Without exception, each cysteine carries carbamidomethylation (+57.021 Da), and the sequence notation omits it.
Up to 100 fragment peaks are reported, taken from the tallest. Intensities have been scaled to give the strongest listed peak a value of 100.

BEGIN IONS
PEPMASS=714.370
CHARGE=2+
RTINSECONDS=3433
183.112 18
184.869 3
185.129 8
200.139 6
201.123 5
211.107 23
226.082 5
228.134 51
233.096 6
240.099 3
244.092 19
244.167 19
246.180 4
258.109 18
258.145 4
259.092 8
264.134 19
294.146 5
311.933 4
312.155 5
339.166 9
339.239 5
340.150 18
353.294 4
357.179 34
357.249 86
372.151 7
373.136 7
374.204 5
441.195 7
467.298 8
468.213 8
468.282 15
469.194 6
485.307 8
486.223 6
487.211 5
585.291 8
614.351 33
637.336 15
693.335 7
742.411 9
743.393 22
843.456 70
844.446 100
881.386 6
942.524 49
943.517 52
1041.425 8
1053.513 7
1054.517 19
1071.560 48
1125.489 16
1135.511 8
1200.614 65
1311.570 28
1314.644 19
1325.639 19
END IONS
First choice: LNEQ(+0.98)VTQEQPLK (very high, 99%)
Mods: deamidation on Q4
Monoisotopic mass: 1426.7304 Da
Share of listed intensity explained: 62%
Cleavages seen: 9 of 11
Protein: Protein RRP5 homolog (PDCD11, Q14690)
Residues: 123-134
Protein's organism: Homo sapiens
Interpreted peaks: 357.249 = y3, 843.456 = y7, 1200.614 = y10, 228.134 = b2, 942.524 = y8, 1071.560 = y9, 357.179 = b3, 614.351 = y5, 211.107 = b2-NH3, 244.092 = internal NE, 1314.644 = y11, 340.150 = b3-NH3, 183.112 = internal VT-H2O, 258.109 = internal QE, 468.282 = y4-NH3, 339.166 = b3-H2O, 742.411 = y6, 467.298 = y4-H2O, 585.291 = b5, 485.307 = y4, 259.092 = internal EQ(+0.98), 468.213 = b4-H2O, 373.136 = internal NEQ(+0.98), 469.194 = b4-NH3, 200.139 = a2, 486.223 = b4, 201.123 = internal VT, 226.082 = internal NE-H2O, 339.239 = y3-H2O, 240.099 = internal QE-H2O

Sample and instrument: Derived from Homo sapiens. Recorded for this sample: run type: fraction series; material: cell lysate tryptic digest; method: 2D SCX-RP UHPLC-MS/MS, long gradients; fraction: SCX 10 mM salt step. Cleaved with trypsin. How were the ions fragmented? By HCD.